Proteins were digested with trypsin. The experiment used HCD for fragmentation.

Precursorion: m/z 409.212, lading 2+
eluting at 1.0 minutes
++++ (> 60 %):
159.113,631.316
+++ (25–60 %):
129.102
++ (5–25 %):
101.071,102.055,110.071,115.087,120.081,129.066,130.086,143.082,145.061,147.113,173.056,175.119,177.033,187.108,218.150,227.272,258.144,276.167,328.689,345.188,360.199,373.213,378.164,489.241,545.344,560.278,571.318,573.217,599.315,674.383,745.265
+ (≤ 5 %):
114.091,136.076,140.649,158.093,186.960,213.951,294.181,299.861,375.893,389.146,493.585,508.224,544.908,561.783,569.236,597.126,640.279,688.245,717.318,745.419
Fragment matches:
  175.119 y1+
  360.199 y3+
  489.241 y4+
  560.278 y5+
  631.316 y6+
  187.108 b2+
  258.144 b3+
  158.093 y1-NH3+
  159.113 a2+
  115.087 int AA-CO
  143.082 int AA
  101.071 immonium Q
  102.055 immonium E
Proposed peptide: SVAAEGQR 99%
Calculated monoisotopic mass: 816.4090 Da; Bond coverage: 5 of 7; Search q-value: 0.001